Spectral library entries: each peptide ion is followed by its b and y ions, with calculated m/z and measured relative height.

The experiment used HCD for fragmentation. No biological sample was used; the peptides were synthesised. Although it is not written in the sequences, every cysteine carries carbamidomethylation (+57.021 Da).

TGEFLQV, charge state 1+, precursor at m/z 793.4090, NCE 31
159.076 23 b2
246.145 26 y2
288.119 100 b3
359.229 10 y3
435.187 68 b4
506.297 2 y4
548.271 29 b5
676.330 7 b6

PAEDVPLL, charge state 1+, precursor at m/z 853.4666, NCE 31
169.097 11 b2
245.186 4 y2
298.140 24 b3
342.239 32 y3
413.167 100 b4
441.307 3 y4
512.235 45 b5
609.288 6 b6
722.372 3 b7

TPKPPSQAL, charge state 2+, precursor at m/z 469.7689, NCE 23
132.102 41 y1
199.108 9 b2
203.139 55 y2
304.674 3 b6++
327.203 14 b3
331.198 6 y3
368.703 43 b7++
404.222 100 b8++
419.245 39 y8++
608.340 7 b6
612.335 22 y6
736.399 70 b7
740.430 19 y7
807.436 39 b8
837.483 7 y8

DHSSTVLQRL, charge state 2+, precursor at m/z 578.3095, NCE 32
132.102 3 y1
253.093 100 b2
288.203 3 y2
340.125 16 b3
416.262 6 y3
427.157 2 b4
512.762 8 b9++
520.796 12 y9++
528.205 2 b5
529.346 12 y4
627.273 2 b6
628.414 11 y5
729.462 14 y6
740.357 1 b7
816.494 43 y7
903.526 92 y8

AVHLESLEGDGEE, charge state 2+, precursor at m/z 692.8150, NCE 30
148.060 100 y1
171.113 2 b2
277.103 7 y2
308.172 51 b3
334.124 10 y3
375.711 3 b7++
421.256 32 b4
440.232 11 b8++
449.151 4 y4
468.743 3 b9++
506.173 12 y5
526.256 7 b10++
550.298 56 b5
554.767 4 b11++
635.216 4 y6
637.330 39 b6
750.414 33 b7
879.457 63 b8
936.479 18 b9
1051.505 36 b10
1108.527 45 b11
1237.570 23 b12

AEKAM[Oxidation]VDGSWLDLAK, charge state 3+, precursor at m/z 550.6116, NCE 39
147.113 69 y1
201.087 30 b2
218.150 77 y2
280.176 2 y5++
329.182 13 b3
331.234 62 y3
373.216 3 y6++
381.179 4 b7++
400.219 27 b4
446.261 87 y4
547.254 45 b5
559.345 100 y5
646.323 8 b6
725.374 3 y13++
745.424 35 y6
761.350 5 b7
818.371 3 b8
832.456 9 y7
889.478 19 y8
905.403 3 b9
1004.505 11 y9
1103.573 2 y10

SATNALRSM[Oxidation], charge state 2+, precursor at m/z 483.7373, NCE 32
159.076 56 b2
166.053 36 y1
253.085 19 y2
260.124 13 b3
297.157 4 y5++
354.179 6 y6++
374.167 3 b4
409.186 65 y3
445.204 10 b5
522.270 94 y4
593.308 100 y5
707.350 76 y6
714.389 6 b7
808.398 54 y7

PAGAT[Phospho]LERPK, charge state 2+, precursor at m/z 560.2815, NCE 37
147.113 17 y1
169.097 100 b2
226.119 39 b3
244.166 84 y2
297.156 17 b4
400.267 15 y3
476.237 1 y8++
529.309 25 y4
642.393 33 y5

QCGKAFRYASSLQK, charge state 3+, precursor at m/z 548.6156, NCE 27
147.113 50 y1
289.096 12 b2
550.298 25 y9++
585.817 50 y10++
678.375 100 y12++
685.338 38 b12++
749.367 25 b13++
758.390 38 y13++

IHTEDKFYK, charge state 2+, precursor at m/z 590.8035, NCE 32
147.113 23 y1
251.150 100 b2
310.176 20 y2
352.198 8 b3
457.245 14 y3
481.241 2 b4
517.751 3 b8++
534.261 92 y8++
585.340 15 y4
596.267 5 b5
700.366 9 y5
724.362 5 b6
829.409 15 y6
871.431 5 b7
930.457 94 y7
1034.494 7 b8
1067.516 5 y8

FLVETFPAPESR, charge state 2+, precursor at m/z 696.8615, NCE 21
261.160 30 b2
262.151 3 y2
360.228 13 b3
488.246 11 y4
489.271 11 b4
559.283 4 y5
566.785 13 y10++
590.318 15 b5
656.336 100 y6
737.387 19 b6
803.405 24 y7
904.452 21 y8
905.477 8 b8
1033.495 22 y9
1132.563 14 y10